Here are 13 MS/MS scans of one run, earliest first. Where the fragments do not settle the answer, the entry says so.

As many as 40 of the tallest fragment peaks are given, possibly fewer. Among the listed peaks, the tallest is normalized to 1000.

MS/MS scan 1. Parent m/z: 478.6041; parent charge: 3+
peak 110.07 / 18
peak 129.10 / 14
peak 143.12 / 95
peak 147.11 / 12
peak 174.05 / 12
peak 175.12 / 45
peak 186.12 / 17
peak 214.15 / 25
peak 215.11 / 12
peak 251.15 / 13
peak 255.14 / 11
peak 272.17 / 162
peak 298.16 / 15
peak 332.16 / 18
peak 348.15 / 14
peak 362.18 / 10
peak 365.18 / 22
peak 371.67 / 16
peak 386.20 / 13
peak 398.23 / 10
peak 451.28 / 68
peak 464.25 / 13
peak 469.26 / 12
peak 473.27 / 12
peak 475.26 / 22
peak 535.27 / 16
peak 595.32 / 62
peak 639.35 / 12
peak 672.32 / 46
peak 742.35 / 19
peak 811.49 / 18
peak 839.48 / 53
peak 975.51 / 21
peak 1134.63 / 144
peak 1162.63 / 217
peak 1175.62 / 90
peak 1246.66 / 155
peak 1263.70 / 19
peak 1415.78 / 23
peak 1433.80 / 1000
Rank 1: unknown
Precursor neutral mass: 1432.790 Da

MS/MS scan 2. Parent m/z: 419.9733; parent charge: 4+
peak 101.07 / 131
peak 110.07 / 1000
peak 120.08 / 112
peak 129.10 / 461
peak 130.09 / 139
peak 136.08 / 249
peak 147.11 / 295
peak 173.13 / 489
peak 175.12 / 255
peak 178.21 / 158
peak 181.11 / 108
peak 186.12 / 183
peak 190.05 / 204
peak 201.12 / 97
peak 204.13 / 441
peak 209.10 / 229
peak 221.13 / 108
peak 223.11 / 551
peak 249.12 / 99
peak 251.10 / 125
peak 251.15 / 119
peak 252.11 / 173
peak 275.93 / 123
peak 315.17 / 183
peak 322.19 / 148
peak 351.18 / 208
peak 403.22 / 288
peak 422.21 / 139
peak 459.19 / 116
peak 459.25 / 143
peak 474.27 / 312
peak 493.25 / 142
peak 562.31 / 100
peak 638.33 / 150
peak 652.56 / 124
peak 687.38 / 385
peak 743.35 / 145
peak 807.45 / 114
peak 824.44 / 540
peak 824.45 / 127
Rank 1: none found
Precursor neutral mass: 1675.864 Da

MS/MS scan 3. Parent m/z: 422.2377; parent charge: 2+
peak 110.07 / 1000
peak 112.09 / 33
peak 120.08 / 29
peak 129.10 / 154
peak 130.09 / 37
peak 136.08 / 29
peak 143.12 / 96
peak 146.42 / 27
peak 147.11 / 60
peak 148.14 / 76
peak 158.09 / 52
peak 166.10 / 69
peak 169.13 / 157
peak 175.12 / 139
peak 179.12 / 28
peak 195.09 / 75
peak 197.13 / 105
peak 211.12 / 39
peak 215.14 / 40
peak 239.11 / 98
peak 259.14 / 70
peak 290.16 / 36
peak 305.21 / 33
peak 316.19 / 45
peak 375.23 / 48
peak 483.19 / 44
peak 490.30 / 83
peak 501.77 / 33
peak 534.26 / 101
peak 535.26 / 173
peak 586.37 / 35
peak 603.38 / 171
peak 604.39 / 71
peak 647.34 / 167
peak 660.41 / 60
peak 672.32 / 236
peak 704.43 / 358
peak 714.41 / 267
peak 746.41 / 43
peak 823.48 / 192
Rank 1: no reliable match
Precursor neutral mass: 842.461 Da

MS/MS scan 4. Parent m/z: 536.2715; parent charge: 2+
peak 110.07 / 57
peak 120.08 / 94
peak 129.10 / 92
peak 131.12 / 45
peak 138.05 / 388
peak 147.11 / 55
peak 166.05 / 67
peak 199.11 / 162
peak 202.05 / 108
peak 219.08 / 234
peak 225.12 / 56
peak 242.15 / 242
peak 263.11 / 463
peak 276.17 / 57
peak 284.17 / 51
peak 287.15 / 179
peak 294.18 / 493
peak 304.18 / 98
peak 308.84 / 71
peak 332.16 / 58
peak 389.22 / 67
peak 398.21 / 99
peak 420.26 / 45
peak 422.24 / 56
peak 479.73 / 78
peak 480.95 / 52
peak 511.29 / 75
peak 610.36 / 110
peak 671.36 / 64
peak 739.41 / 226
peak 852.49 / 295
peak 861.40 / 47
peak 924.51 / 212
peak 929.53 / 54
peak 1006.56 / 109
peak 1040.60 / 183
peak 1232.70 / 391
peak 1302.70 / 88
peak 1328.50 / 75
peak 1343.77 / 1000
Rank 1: no reliable match
Precursor neutral mass: 1070.528 Da
Some peaks fit a peptide that may have been co-isolated: AM[+15.9949]IEVINHK (2+), giving y1+ 147.11, b2+ 219.08, y2+ 284.17, b3+ 332.16, y3+ 398.21, y5+ 610.36, y6+ 739.41, y7+ 852.49

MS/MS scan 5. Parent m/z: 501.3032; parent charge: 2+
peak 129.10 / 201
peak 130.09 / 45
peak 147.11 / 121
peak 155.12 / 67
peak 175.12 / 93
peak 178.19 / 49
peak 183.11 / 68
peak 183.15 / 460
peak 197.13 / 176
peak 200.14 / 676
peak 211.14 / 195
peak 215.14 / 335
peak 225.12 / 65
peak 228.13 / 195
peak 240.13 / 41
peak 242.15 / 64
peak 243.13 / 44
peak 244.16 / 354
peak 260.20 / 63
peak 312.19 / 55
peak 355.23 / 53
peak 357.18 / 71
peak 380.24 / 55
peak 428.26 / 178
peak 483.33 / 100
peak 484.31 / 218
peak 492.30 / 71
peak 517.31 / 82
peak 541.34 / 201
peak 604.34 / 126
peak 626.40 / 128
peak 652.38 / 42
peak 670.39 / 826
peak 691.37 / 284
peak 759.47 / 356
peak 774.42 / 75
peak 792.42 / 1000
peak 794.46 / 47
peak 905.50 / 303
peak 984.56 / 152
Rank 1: unknown
Precursor neutral mass: 1000.592 Da

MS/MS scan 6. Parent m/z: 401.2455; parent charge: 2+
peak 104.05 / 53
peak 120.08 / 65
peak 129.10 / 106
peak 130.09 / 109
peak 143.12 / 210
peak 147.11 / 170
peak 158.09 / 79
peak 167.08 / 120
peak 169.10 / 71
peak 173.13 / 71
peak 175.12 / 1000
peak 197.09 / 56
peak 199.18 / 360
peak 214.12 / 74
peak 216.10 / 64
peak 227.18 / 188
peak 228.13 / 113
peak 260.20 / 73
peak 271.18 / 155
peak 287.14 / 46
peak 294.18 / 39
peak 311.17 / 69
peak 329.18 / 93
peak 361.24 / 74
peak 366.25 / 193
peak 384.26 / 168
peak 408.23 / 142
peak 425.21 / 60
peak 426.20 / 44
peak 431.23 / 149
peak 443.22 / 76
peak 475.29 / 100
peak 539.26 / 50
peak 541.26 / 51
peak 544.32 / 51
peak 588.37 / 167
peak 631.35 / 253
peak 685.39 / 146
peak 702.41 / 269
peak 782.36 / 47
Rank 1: VNLNTIK
P(correct): 98%
Mass error: +1.1 ppm | Precursor neutral mass: 800.476 Da | Residues whose order the peaks leave open: none
Fragment matches:
- 702.41: y6+
- 147.11: y1+
- 588.37: y5+
- 685.39: y6-NH3+
- 130.09: y1-NH3+
- 129.10: y1-H2O+
- 475.29: y4+
- 329.18: internal-LNT
- 443.22: internal-NLNT
- 214.12: b2+
- 361.24: y3+
- 260.20: y2+
- 311.17: internal-LNT-H2O
- 197.09: b2-NH3+

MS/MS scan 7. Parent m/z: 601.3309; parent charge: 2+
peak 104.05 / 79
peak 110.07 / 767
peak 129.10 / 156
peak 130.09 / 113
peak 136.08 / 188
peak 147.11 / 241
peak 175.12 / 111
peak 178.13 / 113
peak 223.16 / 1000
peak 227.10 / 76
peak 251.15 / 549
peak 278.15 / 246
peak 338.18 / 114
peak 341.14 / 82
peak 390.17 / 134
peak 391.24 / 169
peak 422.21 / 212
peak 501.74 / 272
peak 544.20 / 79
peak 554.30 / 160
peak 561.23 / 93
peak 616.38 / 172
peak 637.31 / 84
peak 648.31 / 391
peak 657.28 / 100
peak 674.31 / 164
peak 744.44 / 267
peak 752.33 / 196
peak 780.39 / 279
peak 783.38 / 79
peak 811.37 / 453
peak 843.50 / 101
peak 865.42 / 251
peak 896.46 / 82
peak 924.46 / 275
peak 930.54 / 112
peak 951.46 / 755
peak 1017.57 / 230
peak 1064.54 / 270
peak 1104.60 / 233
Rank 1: no peptide assigned
Precursor neutral mass: 1200.647 Da

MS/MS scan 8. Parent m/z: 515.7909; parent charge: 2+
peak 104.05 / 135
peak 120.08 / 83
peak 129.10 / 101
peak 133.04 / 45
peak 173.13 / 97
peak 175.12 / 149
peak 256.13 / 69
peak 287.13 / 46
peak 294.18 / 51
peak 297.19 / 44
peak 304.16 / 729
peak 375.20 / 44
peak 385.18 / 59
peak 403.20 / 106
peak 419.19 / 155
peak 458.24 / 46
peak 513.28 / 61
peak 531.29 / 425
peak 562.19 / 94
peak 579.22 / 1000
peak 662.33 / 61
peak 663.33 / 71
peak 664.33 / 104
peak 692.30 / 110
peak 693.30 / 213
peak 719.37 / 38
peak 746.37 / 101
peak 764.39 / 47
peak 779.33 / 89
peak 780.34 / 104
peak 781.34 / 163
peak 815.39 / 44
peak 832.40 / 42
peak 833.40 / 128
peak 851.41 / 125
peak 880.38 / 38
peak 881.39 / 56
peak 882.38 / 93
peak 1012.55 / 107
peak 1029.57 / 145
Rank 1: KRQSQVER
P(correct): 65%
Alternatives: anything else (35%)
Precursor neutral mass: 1029.567 Da
Fragment matches:
- 304.16: y2+
- 531.29: y4+
- 175.12: y1+
- 746.37: y6+
- 513.28: y4-H2O+
- 287.13: y2-NH3+

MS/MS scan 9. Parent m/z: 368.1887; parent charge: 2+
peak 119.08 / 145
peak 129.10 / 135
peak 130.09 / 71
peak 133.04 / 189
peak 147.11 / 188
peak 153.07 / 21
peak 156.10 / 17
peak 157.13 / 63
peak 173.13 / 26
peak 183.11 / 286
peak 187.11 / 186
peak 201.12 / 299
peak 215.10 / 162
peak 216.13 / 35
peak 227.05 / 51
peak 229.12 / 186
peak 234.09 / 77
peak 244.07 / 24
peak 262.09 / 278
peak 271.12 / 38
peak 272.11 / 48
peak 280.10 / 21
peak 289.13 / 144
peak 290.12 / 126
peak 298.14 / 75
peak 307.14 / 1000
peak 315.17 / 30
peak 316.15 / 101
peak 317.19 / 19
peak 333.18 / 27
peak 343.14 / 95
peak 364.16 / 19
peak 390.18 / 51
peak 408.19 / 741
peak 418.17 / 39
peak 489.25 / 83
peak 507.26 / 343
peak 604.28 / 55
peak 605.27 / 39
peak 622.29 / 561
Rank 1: no confident match
Precursor neutral mass: 734.363 Da

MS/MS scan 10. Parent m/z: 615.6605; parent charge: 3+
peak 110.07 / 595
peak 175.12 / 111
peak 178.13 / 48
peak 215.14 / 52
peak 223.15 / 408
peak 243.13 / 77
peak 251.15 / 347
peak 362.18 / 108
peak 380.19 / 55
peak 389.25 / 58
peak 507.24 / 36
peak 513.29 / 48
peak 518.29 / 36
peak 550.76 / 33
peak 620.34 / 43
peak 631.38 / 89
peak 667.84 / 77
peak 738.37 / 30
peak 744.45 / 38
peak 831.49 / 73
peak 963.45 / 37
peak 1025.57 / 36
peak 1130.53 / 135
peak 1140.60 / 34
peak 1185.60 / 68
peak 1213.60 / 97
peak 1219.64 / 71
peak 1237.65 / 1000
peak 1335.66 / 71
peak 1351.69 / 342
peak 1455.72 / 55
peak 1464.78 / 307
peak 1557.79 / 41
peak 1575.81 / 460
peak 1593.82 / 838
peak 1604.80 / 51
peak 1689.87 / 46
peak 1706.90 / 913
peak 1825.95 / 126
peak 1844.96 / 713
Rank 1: unassigned
Precursor neutral mass: 1843.960 Da

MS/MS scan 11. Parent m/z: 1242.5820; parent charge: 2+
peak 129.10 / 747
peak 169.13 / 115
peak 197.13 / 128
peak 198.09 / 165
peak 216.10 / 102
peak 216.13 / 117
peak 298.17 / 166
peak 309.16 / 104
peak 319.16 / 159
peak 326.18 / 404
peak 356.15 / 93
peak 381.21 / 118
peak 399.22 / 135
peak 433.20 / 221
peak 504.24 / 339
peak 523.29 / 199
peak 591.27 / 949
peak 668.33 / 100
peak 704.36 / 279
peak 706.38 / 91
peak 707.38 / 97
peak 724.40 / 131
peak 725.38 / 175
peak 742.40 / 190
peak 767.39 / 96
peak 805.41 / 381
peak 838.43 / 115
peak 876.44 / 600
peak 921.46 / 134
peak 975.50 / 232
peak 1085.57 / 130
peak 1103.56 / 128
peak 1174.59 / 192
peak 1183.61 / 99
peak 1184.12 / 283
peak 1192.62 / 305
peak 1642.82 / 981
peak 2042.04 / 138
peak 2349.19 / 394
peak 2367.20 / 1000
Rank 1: unassigned
Precursor neutral mass: 2483.149 Da

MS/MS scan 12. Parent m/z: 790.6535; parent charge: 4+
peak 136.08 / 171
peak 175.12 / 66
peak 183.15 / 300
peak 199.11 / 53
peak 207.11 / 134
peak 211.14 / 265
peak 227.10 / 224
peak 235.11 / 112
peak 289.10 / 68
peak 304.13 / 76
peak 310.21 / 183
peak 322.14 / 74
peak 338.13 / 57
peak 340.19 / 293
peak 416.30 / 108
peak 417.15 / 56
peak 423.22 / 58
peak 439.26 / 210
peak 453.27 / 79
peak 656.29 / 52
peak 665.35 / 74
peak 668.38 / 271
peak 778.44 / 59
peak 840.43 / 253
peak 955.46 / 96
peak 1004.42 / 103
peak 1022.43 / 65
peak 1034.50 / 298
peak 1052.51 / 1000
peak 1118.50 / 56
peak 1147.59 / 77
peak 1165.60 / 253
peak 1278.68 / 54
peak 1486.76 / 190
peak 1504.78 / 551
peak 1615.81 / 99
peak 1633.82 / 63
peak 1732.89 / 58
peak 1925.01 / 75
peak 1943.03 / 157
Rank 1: unidentified
Precursor neutral mass: 3158.585 Da

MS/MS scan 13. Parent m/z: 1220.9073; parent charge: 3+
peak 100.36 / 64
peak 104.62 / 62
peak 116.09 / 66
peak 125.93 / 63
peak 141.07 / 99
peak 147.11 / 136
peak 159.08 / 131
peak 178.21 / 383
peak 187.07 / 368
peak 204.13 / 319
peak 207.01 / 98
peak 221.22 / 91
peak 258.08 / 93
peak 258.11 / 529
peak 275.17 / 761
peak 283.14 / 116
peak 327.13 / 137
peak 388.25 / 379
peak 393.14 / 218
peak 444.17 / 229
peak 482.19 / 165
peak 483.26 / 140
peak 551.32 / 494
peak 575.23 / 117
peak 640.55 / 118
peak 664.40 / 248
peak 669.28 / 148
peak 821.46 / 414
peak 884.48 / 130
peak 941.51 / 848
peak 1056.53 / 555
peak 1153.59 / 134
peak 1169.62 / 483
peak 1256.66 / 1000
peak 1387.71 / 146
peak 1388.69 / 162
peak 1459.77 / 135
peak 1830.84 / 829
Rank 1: not identified
Precursor neutral mass: 3659.700 Da

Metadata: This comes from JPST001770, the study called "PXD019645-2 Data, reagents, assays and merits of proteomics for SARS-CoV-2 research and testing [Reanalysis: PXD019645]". Proteins were subjected to digestion with trypsin. Which instrument? Orbitrap Fusion Lumos.